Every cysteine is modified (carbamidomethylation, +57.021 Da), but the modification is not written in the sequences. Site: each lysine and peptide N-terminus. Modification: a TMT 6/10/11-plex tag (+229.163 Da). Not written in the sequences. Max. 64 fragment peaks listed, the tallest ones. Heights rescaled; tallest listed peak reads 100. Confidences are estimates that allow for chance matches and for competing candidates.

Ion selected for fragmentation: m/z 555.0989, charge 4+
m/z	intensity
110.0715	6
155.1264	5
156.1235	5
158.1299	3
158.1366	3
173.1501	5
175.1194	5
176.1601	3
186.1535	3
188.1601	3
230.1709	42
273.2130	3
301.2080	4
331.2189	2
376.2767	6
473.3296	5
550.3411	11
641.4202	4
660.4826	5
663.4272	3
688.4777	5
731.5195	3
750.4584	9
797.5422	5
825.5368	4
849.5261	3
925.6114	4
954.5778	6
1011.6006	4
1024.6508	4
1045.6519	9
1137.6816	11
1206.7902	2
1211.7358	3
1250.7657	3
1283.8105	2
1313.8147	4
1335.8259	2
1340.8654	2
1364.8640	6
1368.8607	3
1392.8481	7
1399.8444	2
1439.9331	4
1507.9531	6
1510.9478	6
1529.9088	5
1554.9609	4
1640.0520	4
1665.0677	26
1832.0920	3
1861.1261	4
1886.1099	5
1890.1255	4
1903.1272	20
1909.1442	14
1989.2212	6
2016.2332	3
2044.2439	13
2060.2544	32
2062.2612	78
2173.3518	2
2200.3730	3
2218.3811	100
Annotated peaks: 376.2767 (y1); 550.3411 (y3); 663.4272 (y4); 750.4584 (y5); 849.5261 (y6); 1206.7902 (y7); 1335.8259 (y8); 1392.8481 (y9); 1529.9088 (y10); 331.2189 (b1); 688.4777 (b2); 825.5368 (b3); 1011.6006 (b5); 1368.8607 (b6); 1554.9609 (b8); 660.4826 (a2); 797.5422 (a3); 1340.8654 (a6); 110.0715 (imm H); 230.1709 (intact tag)
Match: TKHGEKVSLSSK (0.90)
Error: +0.0 ppm; Matched intensity: 23%; Backbone bonds with an ion: 10 of 11; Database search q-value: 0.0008; From protein: DNA repair protein RAD50 (RAD50, Q92878); Residues: 121-132

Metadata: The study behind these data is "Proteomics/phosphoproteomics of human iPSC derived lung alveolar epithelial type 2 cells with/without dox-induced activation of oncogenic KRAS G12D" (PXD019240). Sample species: Homo sapiens. Recorded for this sample: strain: iPSC line with NKX2-1 GFP and SFTPC tdTomato reporters; material: iPSC-derived alveolar epithelial type 2 cells; genotype: doxycycline-inducible KRAS G12D in AAVS1; extract: whole proteome; tmt mix: doxycycline vs vehicle. Enzyme: trypsin. The instrument was Q Exactive HF-X. Fragments with a clear isotope pattern were recalculated as singly charged ions.